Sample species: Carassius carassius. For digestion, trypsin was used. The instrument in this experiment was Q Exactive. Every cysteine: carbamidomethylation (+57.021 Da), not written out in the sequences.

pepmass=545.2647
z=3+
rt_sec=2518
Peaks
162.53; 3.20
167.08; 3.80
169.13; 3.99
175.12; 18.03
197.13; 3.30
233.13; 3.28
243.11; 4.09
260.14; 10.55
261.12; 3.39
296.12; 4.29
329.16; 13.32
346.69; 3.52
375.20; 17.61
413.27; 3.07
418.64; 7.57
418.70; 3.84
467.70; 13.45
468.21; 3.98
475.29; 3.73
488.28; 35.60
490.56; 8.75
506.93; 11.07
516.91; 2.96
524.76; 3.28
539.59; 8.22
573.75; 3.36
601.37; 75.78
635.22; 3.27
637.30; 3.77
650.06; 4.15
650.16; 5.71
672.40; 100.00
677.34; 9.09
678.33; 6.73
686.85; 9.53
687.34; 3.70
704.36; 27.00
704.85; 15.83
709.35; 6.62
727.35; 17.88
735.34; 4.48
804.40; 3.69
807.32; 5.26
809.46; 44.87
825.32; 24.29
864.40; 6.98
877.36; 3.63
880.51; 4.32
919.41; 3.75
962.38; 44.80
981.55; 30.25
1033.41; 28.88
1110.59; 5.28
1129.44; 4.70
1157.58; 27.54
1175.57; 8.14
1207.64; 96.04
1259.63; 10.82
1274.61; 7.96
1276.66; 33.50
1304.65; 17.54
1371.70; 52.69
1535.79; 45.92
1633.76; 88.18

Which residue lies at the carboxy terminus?
It is arginine (R).

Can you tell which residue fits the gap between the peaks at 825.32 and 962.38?
gap=137.06; residue=histidine (H); residue mass=137.06

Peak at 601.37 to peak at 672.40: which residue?
A gap of 71.03 fits alanine (A), residue mass 71.04.

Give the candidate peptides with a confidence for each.
KMS[Phospho]PETAHALIAER [almost certain]

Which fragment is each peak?
mz,ion
672.40,y6
1207.64,y11
601.37,y5
809.46,y7
962.38,b8
488.28,y4
1276.66,y12-H3PO4
981.55,y9
1033.41,b9
704.36,y13-H3PO4++
825.32,b7
175.12,y1
727.35,b7-H3PO4
375.20,y3
329.16,b3-H3PO4
260.14,b2
539.59,p-NH3+++
864.40,b8-H3PO4
1110.59,y10
880.51,y8
243.11,b2-NH3
573.75,b10++
524.76,b10-H3PO4++
635.22,b5-H2O

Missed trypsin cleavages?
1, located after K1.